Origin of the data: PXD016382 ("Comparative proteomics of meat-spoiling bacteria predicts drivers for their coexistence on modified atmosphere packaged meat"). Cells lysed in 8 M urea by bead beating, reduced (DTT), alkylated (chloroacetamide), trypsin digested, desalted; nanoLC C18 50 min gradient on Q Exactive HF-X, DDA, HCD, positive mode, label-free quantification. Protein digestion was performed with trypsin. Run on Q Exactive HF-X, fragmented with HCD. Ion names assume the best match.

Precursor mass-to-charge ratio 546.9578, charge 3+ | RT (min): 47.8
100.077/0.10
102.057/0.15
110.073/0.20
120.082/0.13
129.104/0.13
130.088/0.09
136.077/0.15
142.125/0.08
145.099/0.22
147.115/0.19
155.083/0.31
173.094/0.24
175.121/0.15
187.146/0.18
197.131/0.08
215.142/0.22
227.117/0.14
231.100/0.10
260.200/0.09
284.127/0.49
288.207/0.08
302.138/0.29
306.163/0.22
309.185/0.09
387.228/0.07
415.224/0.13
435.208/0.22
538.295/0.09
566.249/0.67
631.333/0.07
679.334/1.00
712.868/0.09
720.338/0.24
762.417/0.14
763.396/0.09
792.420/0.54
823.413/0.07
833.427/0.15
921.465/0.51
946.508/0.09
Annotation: 110.073 is H immonium, 136.077 is Y immonium, 187.146 is a(2), 197.131 is b(2)-H2O, 215.142 is b(2), 227.117 is y(2), 631.333 is y(11)++, 712.868 is y(12)++, 763.396 is y(13)++
ID: ITYLVNHNIASWHA
Match probability: 90%
Mass error: +12.3 ppm
Explained intensity: 15%
Bonds covered: 4 of 13
Measured neutral mass: 1637.852 Da
Order not fixed by the main ion series: L4-W12, H13-A14
Further peaks fit a co-eluting peptide: ATEILMEMR, 2+, precursor 547.28. Ions: 173.094 is b(2), 175.121 is y(1), 302.138 is b(3), 306.163 is y(2), 415.224 is b(4), 435.208 is y(3), 566.249 is y(4), 679.334 is y(5), 792.420 is y(6), 921.465 is y(7)